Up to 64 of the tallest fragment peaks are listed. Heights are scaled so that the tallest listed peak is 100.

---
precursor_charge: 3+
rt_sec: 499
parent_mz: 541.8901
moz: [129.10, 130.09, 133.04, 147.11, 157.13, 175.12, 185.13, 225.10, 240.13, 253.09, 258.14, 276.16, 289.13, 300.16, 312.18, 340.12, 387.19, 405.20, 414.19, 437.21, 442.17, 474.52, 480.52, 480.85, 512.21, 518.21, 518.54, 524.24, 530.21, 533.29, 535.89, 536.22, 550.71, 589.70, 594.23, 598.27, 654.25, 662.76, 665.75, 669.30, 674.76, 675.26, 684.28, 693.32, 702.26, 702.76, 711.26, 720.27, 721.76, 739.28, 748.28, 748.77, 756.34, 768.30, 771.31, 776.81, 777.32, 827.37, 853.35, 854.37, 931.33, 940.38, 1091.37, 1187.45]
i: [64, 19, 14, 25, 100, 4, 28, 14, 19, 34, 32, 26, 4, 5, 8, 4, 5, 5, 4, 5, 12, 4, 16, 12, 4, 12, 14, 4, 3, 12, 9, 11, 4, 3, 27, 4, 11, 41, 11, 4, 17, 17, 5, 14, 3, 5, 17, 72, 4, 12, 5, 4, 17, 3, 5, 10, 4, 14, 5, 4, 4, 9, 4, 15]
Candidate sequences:
1. ALDHSC[Carbamidomethyl]SC[Carbamidomethyl]C[Carbamidomethyl]KEEK (0.99)
Modified residues: carbamidomethylation on C6, carbamidomethylation on C8 and carbamidomethylation on C9; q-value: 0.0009; Source protein: Mucin-2 (MUC2, Q02817); Position in protein: 5224-5236; Taxon: Homo sapiens; Measured neutral mass: 1622.648 Da; Peptide ends: one end was not made by the enzyme; Residues whose order the peaks leave open: none
Explained peaks:
ion	m/z
y1-18	129.10
y1-17	130.09
Imm-C(cam)	133.04
y1	147.11
a2	157.13
b2	185.13
internal HS	225.10
internal DH	253.09
y2-18	258.14
y2	276.16
internal C[Carbamidomethyl]K	289.13
b3	300.16
internal DHS	340.12
y3-18	387.19
y3	405.20
b4	437.21
y10^3	442.17
y11^3	480.52
y12^3	518.21
y12^3 isotope	518.54
b5	524.24
y4	533.29
precursor-18^3	535.89
precursor-17^3	536.22
y8^2	550.71
y9^2	594.23
y10-17^2	654.25
y10^2	662.76
b11-18^2	665.75
b11^2	674.76
b11^2 isotope	675.26
b6	684.28
y5	693.32
y11-18^2	711.26
y11^2	720.27
b12^2	739.28
y12-17^2	768.30
b7	771.31
y12^2	776.81
y6	853.35
b8	931.33
y7	940.38
b9	1091.37
y9	1187.45

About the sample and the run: Protein cleavage by trypsin.